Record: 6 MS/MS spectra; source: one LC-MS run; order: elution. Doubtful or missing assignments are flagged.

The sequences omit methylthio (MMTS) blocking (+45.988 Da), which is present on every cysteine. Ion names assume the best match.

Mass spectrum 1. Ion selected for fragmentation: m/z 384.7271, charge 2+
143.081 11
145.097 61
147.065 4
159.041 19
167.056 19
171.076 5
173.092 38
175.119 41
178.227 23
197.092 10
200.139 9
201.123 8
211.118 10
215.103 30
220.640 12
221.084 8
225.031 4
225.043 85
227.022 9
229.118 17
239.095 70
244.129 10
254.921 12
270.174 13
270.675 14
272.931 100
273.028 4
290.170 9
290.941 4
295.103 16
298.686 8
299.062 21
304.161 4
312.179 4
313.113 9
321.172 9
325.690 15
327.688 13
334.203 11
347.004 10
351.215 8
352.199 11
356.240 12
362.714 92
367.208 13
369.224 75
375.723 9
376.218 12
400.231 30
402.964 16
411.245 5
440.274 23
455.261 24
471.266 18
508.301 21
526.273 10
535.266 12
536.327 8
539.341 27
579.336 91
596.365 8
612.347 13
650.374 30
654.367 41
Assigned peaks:
y1	175.119
y3	369.224
y5	596.365
y5++	298.686
y6++	334.203
b2	173.092
b3	244.129
b4	400.231
y3-H2O	351.215
y3-NH3	352.199
y4-NH3	508.301
y5-NH3	579.336
y5-NH3++	290.170
y6-NH3	650.374
y6-NH3++	325.690
a2	145.097
precursor-H2O++	375.723
precursor-NH3++	376.218
Best hit: TAARPPR
ID confidence: low, 60%
Competing matches: anything else (low, 40%)
Observed mass: 767.440 Da

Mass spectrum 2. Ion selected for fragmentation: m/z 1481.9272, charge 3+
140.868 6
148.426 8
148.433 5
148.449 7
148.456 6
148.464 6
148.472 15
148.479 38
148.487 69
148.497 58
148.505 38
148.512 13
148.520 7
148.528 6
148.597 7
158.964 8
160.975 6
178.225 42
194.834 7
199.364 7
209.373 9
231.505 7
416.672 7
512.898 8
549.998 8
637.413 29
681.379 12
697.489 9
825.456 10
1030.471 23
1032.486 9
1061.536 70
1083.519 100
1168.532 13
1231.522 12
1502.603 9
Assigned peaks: none made
Best hit: unidentified
Observed mass: 4442.760 Da

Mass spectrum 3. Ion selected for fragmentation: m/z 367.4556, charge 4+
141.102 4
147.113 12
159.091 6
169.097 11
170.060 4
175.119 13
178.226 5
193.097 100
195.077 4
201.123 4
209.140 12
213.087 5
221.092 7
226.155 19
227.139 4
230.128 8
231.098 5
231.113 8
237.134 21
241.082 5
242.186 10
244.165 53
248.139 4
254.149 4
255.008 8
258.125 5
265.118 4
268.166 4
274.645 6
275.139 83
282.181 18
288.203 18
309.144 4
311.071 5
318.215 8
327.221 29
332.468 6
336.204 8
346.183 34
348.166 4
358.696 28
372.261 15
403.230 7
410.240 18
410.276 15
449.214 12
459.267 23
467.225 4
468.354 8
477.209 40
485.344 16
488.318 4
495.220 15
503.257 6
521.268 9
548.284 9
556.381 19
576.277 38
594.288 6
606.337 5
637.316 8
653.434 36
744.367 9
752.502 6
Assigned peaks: none made
Best hit: unassigned
Observed mass: 1465.793 Da

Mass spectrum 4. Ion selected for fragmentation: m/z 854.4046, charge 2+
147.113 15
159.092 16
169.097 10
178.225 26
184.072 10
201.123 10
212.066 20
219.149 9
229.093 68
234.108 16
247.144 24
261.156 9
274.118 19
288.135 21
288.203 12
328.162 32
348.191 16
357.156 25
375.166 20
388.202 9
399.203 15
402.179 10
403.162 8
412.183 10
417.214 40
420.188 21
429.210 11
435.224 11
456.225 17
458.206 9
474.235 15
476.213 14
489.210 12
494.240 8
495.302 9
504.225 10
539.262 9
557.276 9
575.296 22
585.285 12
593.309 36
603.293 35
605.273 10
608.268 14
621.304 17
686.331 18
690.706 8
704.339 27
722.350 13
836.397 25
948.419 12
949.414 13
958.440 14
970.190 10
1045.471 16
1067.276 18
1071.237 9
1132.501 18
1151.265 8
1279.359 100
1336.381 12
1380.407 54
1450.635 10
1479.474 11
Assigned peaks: none made
Best hit: unassigned
Observed mass: 1706.795 Da

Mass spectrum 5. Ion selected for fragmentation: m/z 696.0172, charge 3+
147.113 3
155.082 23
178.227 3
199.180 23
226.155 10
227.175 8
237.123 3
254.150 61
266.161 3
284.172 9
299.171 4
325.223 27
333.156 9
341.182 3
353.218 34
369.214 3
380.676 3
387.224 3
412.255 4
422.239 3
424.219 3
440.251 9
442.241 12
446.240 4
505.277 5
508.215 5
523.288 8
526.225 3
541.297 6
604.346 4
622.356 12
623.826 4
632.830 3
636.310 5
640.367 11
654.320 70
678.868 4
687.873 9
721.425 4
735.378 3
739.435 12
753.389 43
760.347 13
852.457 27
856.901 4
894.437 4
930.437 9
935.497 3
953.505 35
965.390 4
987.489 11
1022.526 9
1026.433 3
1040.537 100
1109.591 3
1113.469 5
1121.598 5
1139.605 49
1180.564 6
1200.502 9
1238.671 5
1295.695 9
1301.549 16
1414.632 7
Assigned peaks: none made
Best hit: none found
Observed mass: 2085.030 Da

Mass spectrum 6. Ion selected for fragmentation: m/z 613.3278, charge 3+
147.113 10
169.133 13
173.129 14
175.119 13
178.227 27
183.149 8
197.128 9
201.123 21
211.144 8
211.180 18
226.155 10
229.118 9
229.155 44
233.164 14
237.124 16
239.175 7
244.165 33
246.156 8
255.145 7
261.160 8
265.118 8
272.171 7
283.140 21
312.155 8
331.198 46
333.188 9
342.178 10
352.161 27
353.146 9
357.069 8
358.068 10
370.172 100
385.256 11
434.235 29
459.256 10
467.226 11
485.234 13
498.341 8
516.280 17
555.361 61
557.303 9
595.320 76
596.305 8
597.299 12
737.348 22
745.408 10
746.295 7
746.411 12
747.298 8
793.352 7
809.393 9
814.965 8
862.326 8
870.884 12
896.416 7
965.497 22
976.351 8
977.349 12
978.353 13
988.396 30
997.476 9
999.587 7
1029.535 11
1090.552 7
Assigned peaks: none made
Best hit: unknown
Observed mass: 1836.962 Da

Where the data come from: This one is from Mus musculus. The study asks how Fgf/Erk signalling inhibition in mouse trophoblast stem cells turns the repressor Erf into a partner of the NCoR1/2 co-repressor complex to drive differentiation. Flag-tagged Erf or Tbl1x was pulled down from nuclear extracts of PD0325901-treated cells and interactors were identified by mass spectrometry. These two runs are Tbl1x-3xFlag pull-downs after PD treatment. Recorded for this sample: strain: TSGFP trophoblast stem cell line; material: trophoblast stem cells; genotype: Tbl1x-3xFlag overexpression; treatment: PD0325901; dose: 3 µM; extract: anti-FLAG co-immunoprecipitation of nuclear extract, on-bead digest; method: Orbitrap Fusion Lumos. The peptides come from proteins digested with trypsin. Ion dissociation was performed by HCD.